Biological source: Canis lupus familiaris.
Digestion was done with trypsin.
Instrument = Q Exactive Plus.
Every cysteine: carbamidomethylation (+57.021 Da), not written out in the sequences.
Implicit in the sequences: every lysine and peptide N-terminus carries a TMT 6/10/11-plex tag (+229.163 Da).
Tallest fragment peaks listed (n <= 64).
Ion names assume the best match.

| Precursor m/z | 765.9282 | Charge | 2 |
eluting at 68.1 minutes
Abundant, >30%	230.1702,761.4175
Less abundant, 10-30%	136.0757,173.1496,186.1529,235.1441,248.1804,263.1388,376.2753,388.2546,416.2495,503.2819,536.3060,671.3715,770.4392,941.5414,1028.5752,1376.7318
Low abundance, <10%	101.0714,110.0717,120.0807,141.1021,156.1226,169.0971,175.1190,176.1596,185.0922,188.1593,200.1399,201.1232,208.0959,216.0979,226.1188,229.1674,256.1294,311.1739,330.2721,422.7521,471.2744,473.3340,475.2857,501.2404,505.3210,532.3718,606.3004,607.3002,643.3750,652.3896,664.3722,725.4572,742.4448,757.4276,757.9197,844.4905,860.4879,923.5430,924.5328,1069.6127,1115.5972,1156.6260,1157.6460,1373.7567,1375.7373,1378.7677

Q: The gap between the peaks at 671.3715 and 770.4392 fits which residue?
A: Gap 99.0677: valine (V), residue mass 99.0684.

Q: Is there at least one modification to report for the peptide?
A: No, none.

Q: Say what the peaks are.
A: y1 (376.2753), y2 (536.3060), y4 (761.4175), y5 (860.4879), y7 (1028.5752), b1 (416.2495), b2 (503.2819), b4 (671.3715), b5 (770.4392), a1 (388.2546), a2 (475.2857), a4 (643.3750), a5 (742.4448), int(SPA) (256.1294), Imm-Q (101.0714), tag ion (230.1702)

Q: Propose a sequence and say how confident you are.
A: WSPAVPQCK
Reliability: near certain, 99%

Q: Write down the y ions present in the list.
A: y1, y2, y4, y5 and y7.

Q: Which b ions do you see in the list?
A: b1, b2, b4 and b5.

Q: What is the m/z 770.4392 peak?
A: The ion b5 gives the peak at m/z 770.4392; it corresponds to the first 5 residues (WSPAV), charge 1+.

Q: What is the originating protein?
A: Complement component 4 binding protein alpha (LOC100855476, A0A8C0YYV5), residues 482 to 490 (shared; other genes: 3).